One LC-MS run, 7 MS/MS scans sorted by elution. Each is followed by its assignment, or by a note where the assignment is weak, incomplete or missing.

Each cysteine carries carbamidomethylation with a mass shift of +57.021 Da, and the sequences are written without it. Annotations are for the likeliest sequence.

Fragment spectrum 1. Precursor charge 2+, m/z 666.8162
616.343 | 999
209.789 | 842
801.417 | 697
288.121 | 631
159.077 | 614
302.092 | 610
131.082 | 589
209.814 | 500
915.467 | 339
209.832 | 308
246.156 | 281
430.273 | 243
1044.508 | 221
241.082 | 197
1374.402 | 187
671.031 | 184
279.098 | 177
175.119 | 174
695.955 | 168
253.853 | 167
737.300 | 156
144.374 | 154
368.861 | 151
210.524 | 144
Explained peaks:
ion	m/z
y1	175.119
y2	246.156
y6	616.343
y8	801.417
y9	915.467
y10	1044.508
b2	159.077
b3	288.121
a2	131.082
Peptide: SAEENGQGEALAR picked at isotope +1 (0.98)
Modifications: none
Backbone bonds with an ion: 7 of 12

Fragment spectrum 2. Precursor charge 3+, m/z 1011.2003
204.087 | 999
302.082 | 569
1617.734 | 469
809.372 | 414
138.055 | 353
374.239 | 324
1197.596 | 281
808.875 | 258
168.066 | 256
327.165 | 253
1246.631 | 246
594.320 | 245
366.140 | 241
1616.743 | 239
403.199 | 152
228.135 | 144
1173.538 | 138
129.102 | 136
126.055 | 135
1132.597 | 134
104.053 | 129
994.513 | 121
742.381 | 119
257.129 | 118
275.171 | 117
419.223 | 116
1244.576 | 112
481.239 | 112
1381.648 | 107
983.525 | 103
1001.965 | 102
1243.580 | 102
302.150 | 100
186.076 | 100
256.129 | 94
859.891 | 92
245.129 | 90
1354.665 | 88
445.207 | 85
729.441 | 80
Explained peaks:
ion	m/z
y2	275.171
y3	374.239
y10	1132.597
y11	1246.631
y1-H2O	129.102
b11-NH3	1197.596
b14-H2O++	742.381
Peptide: KFNANPDLLNSSTVAVINSSTQQQVVQK picked at isotope +1 (0.50); else KFN[+0.9840]ANPDLLNSSTVAVINSSTQQQVVQK (0.05)

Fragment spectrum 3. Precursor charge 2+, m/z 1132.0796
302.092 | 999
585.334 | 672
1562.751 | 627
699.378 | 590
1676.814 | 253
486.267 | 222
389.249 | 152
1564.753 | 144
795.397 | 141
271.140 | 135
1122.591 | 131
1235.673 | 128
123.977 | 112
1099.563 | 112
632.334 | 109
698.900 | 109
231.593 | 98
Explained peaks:
ion	m/z
y3	389.249
y6	632.334
y7	795.397
y10	1122.591
y11	1235.673
y14	1562.751
y15	1676.814
b5	486.267
b6	585.334
b7	699.378
internal-GNV	271.140
Peptide: SKGNVVNPDDIVVEYGADTLR picked at isotope +2 (0.90)
Modifications: none
Backbone bonds with an ion: 8 of 20
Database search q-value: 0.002
Protein's organism: Liquorilactobacillus hordei

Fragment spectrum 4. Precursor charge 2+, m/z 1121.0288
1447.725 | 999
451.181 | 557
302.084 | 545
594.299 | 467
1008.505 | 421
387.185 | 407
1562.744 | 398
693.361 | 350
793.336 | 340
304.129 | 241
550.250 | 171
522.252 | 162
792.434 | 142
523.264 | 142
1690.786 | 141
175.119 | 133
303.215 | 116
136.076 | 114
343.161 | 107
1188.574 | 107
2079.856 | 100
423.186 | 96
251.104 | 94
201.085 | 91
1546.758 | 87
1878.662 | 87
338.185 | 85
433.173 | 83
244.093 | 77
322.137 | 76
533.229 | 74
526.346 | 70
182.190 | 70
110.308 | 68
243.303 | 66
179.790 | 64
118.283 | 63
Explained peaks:
ion	m/z
y1	175.119
y2	338.185
y4	523.264
y5	594.299
y6	693.361
y7	792.434
y9	1008.505
y13	1447.725
y14	1562.744
y15	1690.786
b2	251.104
b3	322.137
b4	451.181
b5	550.250
b7	793.336
b3-H2O	304.129
b4-H2O	433.173
a4	423.186
a5	522.252
internal-AE	201.085
internal-QD	244.093
internal-VQD	343.161
internal-SAEV	387.185
imm(Y)	136.076
Peptide: YSAEVQDPDNISEVVANAYR picked at isotope +1 (0.99)
Modifications: none
Backbone bonds with an ion: 13 of 19
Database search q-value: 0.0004
Protein's organism: Liquorilactobacillus hordei

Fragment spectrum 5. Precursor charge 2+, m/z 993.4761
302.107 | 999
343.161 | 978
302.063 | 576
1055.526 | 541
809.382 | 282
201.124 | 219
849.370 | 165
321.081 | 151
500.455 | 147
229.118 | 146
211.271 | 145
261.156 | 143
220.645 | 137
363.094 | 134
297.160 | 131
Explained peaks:
ion	m/z
y2	261.156
y7	809.382
y9	1055.526
b2	229.118
b3	343.161
a2	201.124
Peptide: DINVGCGTIFVNYDGVNK picked at isotope +1 (0.90)
Modifications: only the fixed ones
Backbone bonds with an ion: 5 of 17
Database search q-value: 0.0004
Protein's organism: Liquorilactobacillus hordei

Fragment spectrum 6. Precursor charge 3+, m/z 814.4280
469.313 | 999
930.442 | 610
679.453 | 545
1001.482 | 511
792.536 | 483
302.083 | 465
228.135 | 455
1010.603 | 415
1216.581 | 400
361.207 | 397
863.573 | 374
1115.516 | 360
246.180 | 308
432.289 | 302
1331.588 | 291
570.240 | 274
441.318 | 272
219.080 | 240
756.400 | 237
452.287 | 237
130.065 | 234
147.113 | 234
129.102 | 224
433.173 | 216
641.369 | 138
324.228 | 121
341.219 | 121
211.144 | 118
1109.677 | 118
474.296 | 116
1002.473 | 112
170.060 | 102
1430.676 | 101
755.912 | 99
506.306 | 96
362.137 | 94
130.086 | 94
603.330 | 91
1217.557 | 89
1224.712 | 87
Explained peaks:
ion	m/z
y1	147.113
y2	246.180
y3	361.207
y4	474.296
y5	603.330
y8	930.442
y9	1001.482
y10	1115.516
y11	1216.581
y12	1331.588
y13	1430.676
b4	469.313
b6	679.453
b7	792.536
b8	863.573
b8++	432.289
b9	1010.603
b10	1109.677
b11	1224.712
b14++	755.912
y1-H2O	129.102
y1-NH3	130.086
b4-NH3	452.287
a4	441.318
internal-IP	211.144
internal-AM[+15.9949]	219.080
internal-LN	228.135
internal-IPI	324.228
internal-LNI	341.219
internal-M[+15.9949]VD	362.137
internal-AM[+15.9949]VD	433.173
internal-PDEID	570.240
internal-PIIAM[+15.9949]V	641.369
Peptide: KLNIPIIAM[+15.9949]VDTNADPDEIDVK picked at isotope +1 (0.99)
Modifications: oxidation on M9
Backbone bonds with an ion: 15 of 21
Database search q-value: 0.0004
Protein's organism: Liquorilactobacillus hordei

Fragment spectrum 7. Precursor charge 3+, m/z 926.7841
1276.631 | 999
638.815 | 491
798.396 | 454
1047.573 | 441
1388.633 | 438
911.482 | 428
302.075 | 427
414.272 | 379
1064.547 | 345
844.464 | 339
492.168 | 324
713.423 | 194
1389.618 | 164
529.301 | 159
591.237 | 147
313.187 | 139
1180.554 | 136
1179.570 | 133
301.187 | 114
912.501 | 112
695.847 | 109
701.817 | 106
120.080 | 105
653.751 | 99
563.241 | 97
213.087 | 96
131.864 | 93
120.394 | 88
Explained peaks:
ion	m/z
y3	301.187
y4	414.272
y5	529.301
y7	713.423
y8	844.464
y10	1064.547
y11	1179.570
y12	1276.631
y12++	638.815
b4	492.168
b5	591.237
b13	1388.633
y6-NH3++	313.187
internal-PD	213.087
imm(F)	120.080
Peptide: FDNDVPSKVVDGDIPDGYMALDIGPK picked at isotope +1 (0.90)
Modifications: none
Backbone bonds with an ion: 11 of 25
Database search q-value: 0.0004
Protein's organism: Liquorilactobacillus hordei

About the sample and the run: The digest was prepared with trypsin. Fragmentation: HCD; instrument: Q Exactive HF.